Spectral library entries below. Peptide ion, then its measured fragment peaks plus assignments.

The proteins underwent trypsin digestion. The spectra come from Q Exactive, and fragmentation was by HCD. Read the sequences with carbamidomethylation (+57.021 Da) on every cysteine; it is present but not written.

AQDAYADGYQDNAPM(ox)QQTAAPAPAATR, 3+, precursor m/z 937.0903
(111.261,22)
(123.080,46)
(124.208,19)
(136.075,136) <Y immonium>
(153.102,29)
(169.097,39) <int AP>
(175.119,43) <y1>
(181.097,44)
(183.076,44) <b2-NH3>
(200.103,91) <b2>
(208.126,20)
(208.146,49)
(235.108,27) <int AY>
(244.091,42) <int QD>
(245.095,173) <int PM(ox)>
(258.150,58) <y5²⁺>
(262.121,59)
(276.165,23) <y2>
(284.125,59)
(292.129,30) <int YQ>
(309.154,26)
(315.129,155) <b3>
(323.135,26)
(340.159,25)
(342.194,49) <y7²⁺>
(343.126,36)
(347.203,26) <y3>
(350.134,81) <int DAY>
(369.141,65) <b4-NH3>
(373.154,127) <int PM(ox)Q>
(386.165,102) <b4>
(390.180,45)
(397.207,59)
(421.172,65) <int DAYA>
(433.166,25)
(461.165,42)
(478.191,27) <int QDAY>
(480.246,31)
(492.207,29)
(498.262,53) <y5-NH3>
(501.213,142) <int PM(ox)QQ>
(503.204,21)
(504.210,69)
(515.294,221) <y5>
(516.290,37)
(521.235,58) <a5>
(532.203,38) <b5-NH3>
(535.216,21)
(549.229,39) <b5>
(582.808,31) <y12-H2O²⁺>
(584.246,62)
(586.332,47) <y6>
(602.267,27)
(650.238,51)
(666.352,32) <y7-NH3>
(669.308,24)
(670.302,40)
(683.382,999) <y7>
(687.329,271)
(698.269,27)
(705.344,46) <y14-NH3²⁺>
(713.856,135) <y14²⁺>
(727.305,30)
(744.330,33)
(747.257,44)
(754.419,347) <y8>
(764.283,71)
(825.454,288) <y9>
(835.315,37)
(873.457,76)
(892.005,24)
(926.502,297) <y10>
(955.387,27)
(1037.535,37) <y11-NH3>
(1054.560,90) <y11>
(1165.589,33) <y12-NH3>
(1182.606,70)
(1362.687,34)
(1383.546,39) <b13>
(1426.701,43) <y14>
Probability correct: 99%

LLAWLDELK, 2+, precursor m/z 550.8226
(110.071,25)
(129.102,64) <y1-H2O>
(130.065,18)
(130.086,32) <y1-NH3>
(132.081,33)
(147.113,100) <y1>
(157.133,36) <int LA-CO>
(159.091,143) <W immonium>
(166.061,22)
(185.128,30) <int LA>
(187.086,56)
(199.180,999) <a2>
(201.123,15) <int LD-CO>
(209.103,29)
(225.042,11)
(227.175,466) <b2>
(229.117,45) <int LD>
(230.128,67) <int AW-CO>
(234.123,11)
(239.094,15)
(242.186,12) <y2-H2O>
(245.077,43) <int DE>
(251.150,46)
(255.148,18)
(258.123,220) <int AW>
(260.196,150) <y2>
(272.175,43)
(298.212,55) <b3>
(300.167,28)
(316.114,19)
(320.134,12)
(322.187,29)
(326.187,17)
(338.145,18)
(358.160,148) <int LDE>
(366.137,12)
(371.226,91) <y3-H2O>
(389.238,88) <y3>
(393.704,30) <y6-NH3²⁺>
(398.171,19)
(402.217,11) <y6²⁺>
(409.219,12)
(411.190,11)
(415.196,54) <int WLD>
(429.198,38)
(437.211,42)
(451.229,43)
(456.296,16)
(471.241,36) <int LDEL>
(486.237,48) <int AWLD>
(502.191,23)
(504.266,198) <y4>
(516.246,11)
(522.301,16)
(542.280,33)
(544.237,45) <int WLDE>
(570.257,16)
(587.281,40)
(597.269,15)
(612.304,10)
(615.275,81)
(617.237,15)
(617.350,271) <y5>
(629.330,17)
(657.323,11)
(683.341,24)
(700.367,17)
(728.360,31)
(803.428,217) <y6>
(856.458,15) <y7-H2O>
(874.465,560) <y7>
(987.548,87) <y8>
Probability correct: 99%